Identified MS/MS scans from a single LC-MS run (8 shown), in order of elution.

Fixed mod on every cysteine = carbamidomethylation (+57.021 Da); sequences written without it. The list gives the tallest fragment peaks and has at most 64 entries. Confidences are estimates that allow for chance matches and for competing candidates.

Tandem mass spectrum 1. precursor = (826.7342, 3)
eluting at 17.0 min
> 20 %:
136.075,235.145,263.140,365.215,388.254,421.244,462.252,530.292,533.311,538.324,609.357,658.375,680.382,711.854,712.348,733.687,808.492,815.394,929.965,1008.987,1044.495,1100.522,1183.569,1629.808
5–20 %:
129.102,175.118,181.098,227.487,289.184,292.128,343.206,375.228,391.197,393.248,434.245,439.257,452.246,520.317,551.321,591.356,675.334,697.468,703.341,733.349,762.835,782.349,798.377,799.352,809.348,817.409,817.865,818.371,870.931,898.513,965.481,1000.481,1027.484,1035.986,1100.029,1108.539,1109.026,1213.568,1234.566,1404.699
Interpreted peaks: 530.292 y5, 1234.566 y11, 1404.699 y13, 1629.808 y15, 815.394 y15²⁺, 929.965 y17²⁺, 965.481 y18²⁺, 1008.987 y19²⁺, 1044.495 y20²⁺, 1108.539 y21²⁺, 263.140 b2, 391.197 b3, 129.102 y1-H2O, 870.931 y16-NH3²⁺, 1000.481 y19-NH3²⁺, 1035.986 y20-NH3²⁺, 1100.029 y21-NH3²⁺, 703.341 b7-H2O, 235.145 a2, 136.075 immonium Y, 1100.522 y21-NH3²⁺+i
Potential peptides:
- VYQASATQPQGLKEESCAPASQK (prob. 0.90)
Molecular formula: C104H168N30O38S; Precursor mass error: -2.0 ppm; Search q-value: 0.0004; Precursor neutral mass: 2477.181 Da

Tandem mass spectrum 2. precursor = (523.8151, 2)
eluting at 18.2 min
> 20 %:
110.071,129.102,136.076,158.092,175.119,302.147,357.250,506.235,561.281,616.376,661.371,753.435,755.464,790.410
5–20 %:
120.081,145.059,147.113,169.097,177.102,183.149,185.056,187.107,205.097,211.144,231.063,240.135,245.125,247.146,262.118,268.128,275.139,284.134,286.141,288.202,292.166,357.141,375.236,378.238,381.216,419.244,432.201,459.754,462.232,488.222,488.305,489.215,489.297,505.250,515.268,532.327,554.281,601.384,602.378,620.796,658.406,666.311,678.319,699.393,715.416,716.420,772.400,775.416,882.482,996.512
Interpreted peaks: 147.113 y1, 357.250 y3, 658.406 y6, 755.464 y7, 378.238 y7²⁺, 292.166 b2, 129.102 y1-H2O, 275.139 b2-NH3, 136.076 immonium Y
Potential peptides:
- YKPTSIPIK (prob. 0.95)
Molecular formula: C50H83N11O13; Precursor mass error: -1.5 ppm; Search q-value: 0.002; Precursor neutral mass: 1045.616 Da
Probable co-eluting peptide: EKEELMLR/2 at m/z 524.28, with 175.119 y1, 288.202 y2, 419.244 y3, 532.327 y4, 661.371 y5, 790.410 y6

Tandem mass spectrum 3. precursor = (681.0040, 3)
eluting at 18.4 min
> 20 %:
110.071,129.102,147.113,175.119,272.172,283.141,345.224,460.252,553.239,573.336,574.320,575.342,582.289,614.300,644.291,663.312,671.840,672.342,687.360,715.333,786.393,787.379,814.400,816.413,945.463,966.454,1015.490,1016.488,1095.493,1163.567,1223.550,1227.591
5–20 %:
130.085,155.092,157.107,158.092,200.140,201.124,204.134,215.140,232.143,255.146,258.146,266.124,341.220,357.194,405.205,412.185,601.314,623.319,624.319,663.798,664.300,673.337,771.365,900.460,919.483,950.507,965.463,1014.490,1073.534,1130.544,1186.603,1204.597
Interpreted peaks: 175.119 y1, 272.172 y2, 816.413 y7, 945.463 y8, 1073.534 y9, 1130.544 y10, 1227.591 y11, 614.300 y11²⁺, 644.291 b6, 715.333 b7, 814.400 b8, 157.107 y1-H2O, 158.092 y1-NH3, 255.146 y2-NH3, 283.141 int. PGQ, 412.185 int. PGQE
Potential peptides:
- RPSSSEAVPGQEELSSQPR (prob. 0.99)
Molecular formula: C83H137N27O33; Precursor mass error: +1.4 ppm; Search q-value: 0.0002; Precursor neutral mass: 2039.990 Da
Probable co-eluting peptide: HQEGEIFDTER/2 at m/z 680.81, with 266.124 b2, 405.205 y3, 966.454 y8, 1095.493 y9, 1223.550 y10

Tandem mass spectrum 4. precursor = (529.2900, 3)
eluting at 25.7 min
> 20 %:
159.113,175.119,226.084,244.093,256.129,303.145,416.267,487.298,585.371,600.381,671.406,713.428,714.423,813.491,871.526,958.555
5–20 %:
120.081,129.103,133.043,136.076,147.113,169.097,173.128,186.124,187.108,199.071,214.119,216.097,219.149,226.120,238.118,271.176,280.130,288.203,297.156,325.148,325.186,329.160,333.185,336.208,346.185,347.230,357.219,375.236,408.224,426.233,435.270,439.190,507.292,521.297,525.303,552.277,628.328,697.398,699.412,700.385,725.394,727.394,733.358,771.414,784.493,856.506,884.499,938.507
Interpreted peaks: 175.119 y1, 375.236 y3, 585.371 y5, 699.412 y6, 628.328 b5, 727.394 b6, 357.219 y3-H2O, 133.043 immonium C(cam)
Potential peptides:
- KELEQVCNPIISR (prob. 0.85)
- another sequence or form (prob. 0.15)
Molecular formula: C67H116N20O22S; Precursor mass error: +11.8 ppm; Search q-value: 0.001; Precursor neutral mass: 1584.848 Da
Probable co-eluting peptide: ENVNLAQIR/2 at m/z 528.79, with 244.093 b2, 288.203 y2, 487.298 y4, 600.381 y5, 714.423 y6, 813.491 y7

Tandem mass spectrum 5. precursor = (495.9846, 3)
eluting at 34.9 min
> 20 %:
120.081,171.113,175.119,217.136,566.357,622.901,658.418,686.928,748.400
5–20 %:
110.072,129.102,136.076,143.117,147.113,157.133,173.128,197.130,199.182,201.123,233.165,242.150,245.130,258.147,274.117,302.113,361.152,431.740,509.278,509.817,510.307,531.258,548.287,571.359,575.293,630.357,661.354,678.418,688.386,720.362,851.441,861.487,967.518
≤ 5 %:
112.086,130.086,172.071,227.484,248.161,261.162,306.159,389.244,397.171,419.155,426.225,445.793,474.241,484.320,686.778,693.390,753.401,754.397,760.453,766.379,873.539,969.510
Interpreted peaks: 175.119 y1, 484.320 y4, 389.244 y6²⁺, 509.817 y8²⁺, 566.357 y9²⁺, 622.901 y10²⁺, 658.418 y11²⁺, 686.928 y12²⁺, 171.113 b2, 242.150 b3, 760.453 y6-NH3, 873.539 y7-NH3, 678.418 y12-NH3²⁺, 143.117 a2, 197.130 int. PV, 110.072 immonium H, 112.086 immonium R-NH3
Potential peptides:
- LGALLQLHRPVLR (prob. 0.99)
Molecular formula: C68H120N22O15; Precursor mass error: +1.1 ppm; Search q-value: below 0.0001; Precursor neutral mass: 1484.932 Da

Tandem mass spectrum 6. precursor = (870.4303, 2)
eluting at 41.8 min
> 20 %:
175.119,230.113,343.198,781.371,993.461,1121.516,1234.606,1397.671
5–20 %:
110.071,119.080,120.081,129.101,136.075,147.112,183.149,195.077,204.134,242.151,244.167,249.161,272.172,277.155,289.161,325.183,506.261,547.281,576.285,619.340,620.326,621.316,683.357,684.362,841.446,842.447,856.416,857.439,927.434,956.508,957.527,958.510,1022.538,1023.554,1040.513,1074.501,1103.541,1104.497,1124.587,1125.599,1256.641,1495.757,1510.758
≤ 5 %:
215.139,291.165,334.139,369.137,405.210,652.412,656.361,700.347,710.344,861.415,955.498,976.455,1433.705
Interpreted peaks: 175.119 y1, 547.281 y5, 710.344 y6, 781.371 y7, 993.461 y9, 1121.516 y10, 1234.606 y11, 1397.671 y12, 1510.758 y13, 230.113 b2, 343.198 b3, 506.261 b4, 619.340 b5, 1104.497 y10-NH3, 325.183 b3-H2O, 1433.705 b13-NH3, 861.415 precursor-H2O²⁺, 242.151 int. QL, 249.161 int. LY-CO, 277.155 int. LY, 405.210 int. QLY, 136.075 immonium Y
Potential peptides:
- TQLYLQPDAYGSLDR (prob. 0.99)
Molecular formula: C77H118N20O26; Precursor mass error: -3.8 ppm; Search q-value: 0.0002; Precursor neutral mass: 1738.846 Da

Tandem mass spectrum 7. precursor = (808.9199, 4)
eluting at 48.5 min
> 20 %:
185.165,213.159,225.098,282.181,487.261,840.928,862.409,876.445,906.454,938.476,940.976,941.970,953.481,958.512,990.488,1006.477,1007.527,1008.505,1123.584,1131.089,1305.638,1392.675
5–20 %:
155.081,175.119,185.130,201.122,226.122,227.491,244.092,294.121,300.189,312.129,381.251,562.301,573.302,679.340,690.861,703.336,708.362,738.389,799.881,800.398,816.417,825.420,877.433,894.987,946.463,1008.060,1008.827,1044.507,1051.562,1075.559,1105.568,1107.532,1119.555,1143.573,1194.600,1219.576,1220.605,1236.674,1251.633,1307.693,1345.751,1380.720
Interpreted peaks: 175.119 y1, 487.261 y5, 738.389 y8, 825.420 y9, 1075.559 y11, 1380.720 y14, 690.861 y14²⁺, 906.454 y18²⁺, 941.970 y19²⁺, 573.302 b5, 938.476 b10, 1051.562 b11, 1251.633 b13, 1105.568 b12-NH3
Potential peptides:
- FPNTLPGPGGLAEVAGTCLPHAHISPGPSGAPR (prob. 0.90)
Molecular formula: C143H222N42O42S; Precursor mass error: +8.0 ppm; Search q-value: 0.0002; Precursor neutral mass: 3231.650 Da

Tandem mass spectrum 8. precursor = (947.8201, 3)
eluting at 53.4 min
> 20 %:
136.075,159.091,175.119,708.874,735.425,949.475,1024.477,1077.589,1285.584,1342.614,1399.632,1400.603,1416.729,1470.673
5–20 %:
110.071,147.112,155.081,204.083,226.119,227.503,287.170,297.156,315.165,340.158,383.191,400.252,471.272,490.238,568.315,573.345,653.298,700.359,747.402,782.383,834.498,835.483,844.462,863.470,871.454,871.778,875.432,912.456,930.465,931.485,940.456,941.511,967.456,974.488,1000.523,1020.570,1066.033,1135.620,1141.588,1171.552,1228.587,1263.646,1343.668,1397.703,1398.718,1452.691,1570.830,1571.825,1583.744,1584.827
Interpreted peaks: 147.112 y1, 735.425 y7, 834.498 y8, 1020.570 y9, 1077.589 y10, 1416.729 y14, 708.874 y14²⁺, 1584.827 y16, 930.465 b9, 1398.718 y14-H2O, 700.359 y14-NH3²⁺, 912.456 b9-H2O, 226.119 int. APG, 315.165 int. LGGS, 340.158 int. PGGQ, 159.091 immonium W
Potential peptides:
- LTWSQLGGSPTEPAPGGQGWVSSSLTLK (prob. 0.90)
Molecular formula: C127H197N33O41; Precursor mass error: +1.4 ppm; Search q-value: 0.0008; Precursor neutral mass: 2840.438 Da

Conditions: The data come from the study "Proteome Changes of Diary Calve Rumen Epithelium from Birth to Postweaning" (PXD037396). The biological source of the sample is Bos taurus. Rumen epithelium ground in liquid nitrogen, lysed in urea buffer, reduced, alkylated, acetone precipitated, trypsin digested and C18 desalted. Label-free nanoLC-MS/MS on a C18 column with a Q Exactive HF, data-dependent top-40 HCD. Cleavage enzyme: trypsin. Measured on Q Exactive HF (HCD).